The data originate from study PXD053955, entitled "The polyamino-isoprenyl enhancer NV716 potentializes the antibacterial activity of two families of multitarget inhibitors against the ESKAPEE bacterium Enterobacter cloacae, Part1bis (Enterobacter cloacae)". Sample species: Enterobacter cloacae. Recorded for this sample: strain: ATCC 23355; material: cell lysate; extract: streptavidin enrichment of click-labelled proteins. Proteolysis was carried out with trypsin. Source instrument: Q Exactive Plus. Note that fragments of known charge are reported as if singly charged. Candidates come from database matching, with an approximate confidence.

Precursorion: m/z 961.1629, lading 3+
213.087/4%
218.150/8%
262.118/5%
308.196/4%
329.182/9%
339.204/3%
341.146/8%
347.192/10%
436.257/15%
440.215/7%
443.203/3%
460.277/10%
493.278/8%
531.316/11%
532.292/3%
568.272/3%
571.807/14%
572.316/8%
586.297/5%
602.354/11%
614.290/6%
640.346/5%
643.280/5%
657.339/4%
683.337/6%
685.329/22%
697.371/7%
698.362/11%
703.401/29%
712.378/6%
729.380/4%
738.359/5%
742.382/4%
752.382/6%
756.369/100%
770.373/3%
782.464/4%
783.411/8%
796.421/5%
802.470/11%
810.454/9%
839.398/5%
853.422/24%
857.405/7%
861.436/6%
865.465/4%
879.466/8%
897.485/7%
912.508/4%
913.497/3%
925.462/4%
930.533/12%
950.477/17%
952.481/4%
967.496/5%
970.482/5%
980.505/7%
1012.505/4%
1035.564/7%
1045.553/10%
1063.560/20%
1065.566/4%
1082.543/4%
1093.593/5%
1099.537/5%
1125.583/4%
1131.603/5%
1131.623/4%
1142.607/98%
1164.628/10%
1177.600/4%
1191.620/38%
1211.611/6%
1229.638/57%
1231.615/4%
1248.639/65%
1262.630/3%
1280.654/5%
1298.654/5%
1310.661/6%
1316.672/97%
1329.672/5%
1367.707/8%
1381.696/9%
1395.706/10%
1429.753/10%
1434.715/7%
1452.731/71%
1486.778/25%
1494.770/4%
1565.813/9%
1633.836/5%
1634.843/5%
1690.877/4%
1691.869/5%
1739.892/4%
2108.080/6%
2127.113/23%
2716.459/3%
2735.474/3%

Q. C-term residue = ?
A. Lysine, i.e. K.

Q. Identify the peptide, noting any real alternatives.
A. LAEYHAAPPLQGFGISSPDQVTAAIEAK [secure]

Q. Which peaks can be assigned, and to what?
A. 218.150 -> y2, 347.192 -> y3, 460.277 -> y4, 531.316 -> y5, 602.354 -> y6, 703.401 -> y7, 802.470 -> y8, 930.533 -> y9, 1045.553 -> y10, 1142.607 -> y11, 571.807 -> y11(2+), 1229.638 -> y12, 1316.672 -> y13, 1429.753 -> y14, 1486.778 -> y15, 1633.836 -> y16, 1690.877 -> y17, 614.290 -> b5, 685.329 -> b6, 756.369 -> b7, 853.422 -> b8, 950.477 -> b9, 1063.560 -> b10, 1191.620 -> b11, 1248.639 -> b12, 1395.706 -> b13, 698.362 -> b13(2+), 1452.731 -> b14, 1565.813 -> b15, 783.411 -> b15(2+), 1739.892 -> b17, 1211.611 -> b24(2+), 329.182 -> y3-H2O, 912.508 -> y9-H2O, 913.497 -> y9-NH3, 1125.583 -> y11-NH3, 1298.654 -> y13-H2O, 738.359 -> b7-H2O, 1231.615 -> b12-NH3, 1434.715 -> b14-H2O, 1634.843 -> b16-H2O, 861.436 -> b17-H2O(2+), 586.297 -> a5, 657.339 -> a6, 1035.564 -> a10, 1367.707 -> a13, 213.087 -> int PD, 262.118 -> int GFG, 308.196 -> int PPL, 339.204 -> int PLQ, 341.146 -> int PDQ, 436.257 -> int PPLQ, 440.215 -> int PDQV, 443.203 -> int YHAA, 493.278 -> int PPLQG, 640.346 -> int PPLQGF, 1691.869 -> y17+i

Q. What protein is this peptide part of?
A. Tryptophan synthase alpha chain (trpA, A0A7H8UG45), residues 200 to 227.